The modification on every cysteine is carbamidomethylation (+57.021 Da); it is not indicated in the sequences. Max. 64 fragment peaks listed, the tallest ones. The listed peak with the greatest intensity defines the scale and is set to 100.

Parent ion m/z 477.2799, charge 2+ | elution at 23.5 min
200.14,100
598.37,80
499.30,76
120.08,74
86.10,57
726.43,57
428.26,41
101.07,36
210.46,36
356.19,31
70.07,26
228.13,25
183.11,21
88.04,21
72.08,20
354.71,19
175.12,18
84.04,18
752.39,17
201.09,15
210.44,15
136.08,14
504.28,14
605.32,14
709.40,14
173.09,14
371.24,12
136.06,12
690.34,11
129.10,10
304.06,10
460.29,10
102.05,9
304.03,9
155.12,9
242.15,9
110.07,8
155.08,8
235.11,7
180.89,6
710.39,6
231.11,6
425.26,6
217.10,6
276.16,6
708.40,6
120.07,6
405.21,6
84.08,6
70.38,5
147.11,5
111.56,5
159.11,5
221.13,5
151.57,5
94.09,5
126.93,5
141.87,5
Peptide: NLQVAGPVR, probability 99%
Mods: none
Chemical formula: C41H72N14O12
Calculated monoisotopic mass: 952.5454 Da
Precursor error: -0.2 ppm
Share of listed intensity explained: 57%
Cleavages seen: 6 of 8
Assignments:
200.14,100 (a2+)
598.37,80 (y6+)
499.30,76 (y5+)
120.08,74 (?)
86.10,57 (imm(L/I))
726.43,57 (y7+)
428.26,41 (y4+)
101.07,36 (imm(Q))
210.46,36 (?)
356.19,31 (b3+)
70.07,26 (imm(P))
228.13,25 (b2+)
183.11,21 (?)
88.04,21 (?)
72.08,20 (imm(V))
354.71,19 (?)
175.12,18 (y1+)
84.04,18 (imm(Q-NH3))
752.39,17 (?)
201.09,15 (?)
210.44,15 (?)
136.08,14 (?)
504.28,14 (?)
605.32,14 (?)
709.40,14 (y7-NH3+)
173.09,14 (?)
371.24,12 (y3+)
136.06,12 (?)
690.34,11 (?)
129.10,10 (?)
304.06,10 (?)
460.29,10 (?)
102.05,9 (?)
304.03,9 (?)
155.12,9 (?)
242.15,9 (internal LQ)
110.07,8 (?)
155.08,8 (internal GP)
235.11,7 (?)
180.89,6 (?)
710.39,6 (?)
231.11,6 (?)
425.26,6 (?)
217.10,6 (?)
276.16,6 (?)
708.40,6 (?)
120.07,6 (?)
405.21,6 (?)
84.08,6 (?)
70.38,5 (?)
147.11,5 (?)
111.56,5 (?)
159.11,5 (?)
221.13,5 (?)
151.57,5 (?)
94.09,5 (?)
126.93,5 (?)
141.87,5 (?)

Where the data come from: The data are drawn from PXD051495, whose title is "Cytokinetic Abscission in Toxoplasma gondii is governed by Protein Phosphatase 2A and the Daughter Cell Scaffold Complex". The biological source of the sample is Toxoplasma gondii. The study characterizes a predicted protein phosphatase 2A complex (PP2A-2) and Daughter Cell Scaffold proteins needed for cytokinetic abscission in Toxoplasma gondii tachyzoites. Co-immunoprecipitation of epitope-tagged PP2A-A2 (myc) and PP2A-C2 (Ty) from conditional knockdown strains, with the parental DiCre strain as control, was analysed by mass spectrometry to find interacting partners, in one biological replicate; the soluble input fraction was also analysed. The protease here was trypsin. The instrument used was Q Exactive HF.